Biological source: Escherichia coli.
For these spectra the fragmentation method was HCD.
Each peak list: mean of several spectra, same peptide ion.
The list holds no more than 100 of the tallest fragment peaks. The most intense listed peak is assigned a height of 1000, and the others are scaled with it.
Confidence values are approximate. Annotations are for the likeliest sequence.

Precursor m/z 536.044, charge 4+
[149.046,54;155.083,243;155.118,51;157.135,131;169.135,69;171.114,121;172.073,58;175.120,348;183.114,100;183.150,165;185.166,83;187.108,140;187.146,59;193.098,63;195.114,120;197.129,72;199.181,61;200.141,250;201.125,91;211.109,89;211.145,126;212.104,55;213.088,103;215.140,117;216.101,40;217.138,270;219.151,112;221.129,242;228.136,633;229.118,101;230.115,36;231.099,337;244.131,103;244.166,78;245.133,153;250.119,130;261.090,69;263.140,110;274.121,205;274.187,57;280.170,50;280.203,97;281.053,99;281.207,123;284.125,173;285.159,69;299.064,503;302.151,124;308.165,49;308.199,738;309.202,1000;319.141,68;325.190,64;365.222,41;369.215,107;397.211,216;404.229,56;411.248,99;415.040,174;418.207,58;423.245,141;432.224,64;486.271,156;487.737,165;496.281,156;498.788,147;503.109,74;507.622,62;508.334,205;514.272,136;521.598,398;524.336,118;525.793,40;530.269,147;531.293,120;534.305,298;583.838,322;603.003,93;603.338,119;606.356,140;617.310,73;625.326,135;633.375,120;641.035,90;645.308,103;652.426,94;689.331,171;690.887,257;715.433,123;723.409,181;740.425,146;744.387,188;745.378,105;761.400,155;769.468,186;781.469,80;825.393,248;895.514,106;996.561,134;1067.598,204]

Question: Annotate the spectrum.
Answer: 175.120 (y1 +R), 274.187 (y2 +V), 411.248 (y3 +H), 524.336 (y4 +L), 652.426 (y5 +K), 781.469 (y6 +E), 895.514 (y7 +N), 996.561 (y8 +T), 498.788 (y8 2+), 1067.598 (y9 +A), 534.305 (y9 2+), 583.838 (y10 2+ +V), 633.375 (y11 2+ +V), 690.887 (y12 2+ +D), 740.425 (y13 2+ +V), 418.207 (b4), 531.293 (b5 +L), 761.400 (b7 +MV), 525.793 (y9-NH3 2+), 514.272 (b5-NH3), 645.308 (b6-NH3), 744.387 (b7-NH3), 219.151 (a2), 285.159 (internal GNL), 319.141 (internal FGN), 432.224 (internal FGNL), 745.378 (b7-NH3 M+1)

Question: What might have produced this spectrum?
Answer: VFGNLMVDVVATNEKLHVR (0.99)

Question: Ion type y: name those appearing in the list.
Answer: y1, y2, y3, y4, y5, y6, y7, y8, y9, y10, y11, y12 and y13.

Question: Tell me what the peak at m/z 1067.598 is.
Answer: The peak at m/z 1067.598 belongs to y9, i.e. the last 9 residues (ATNEKLHVR), charge 1+.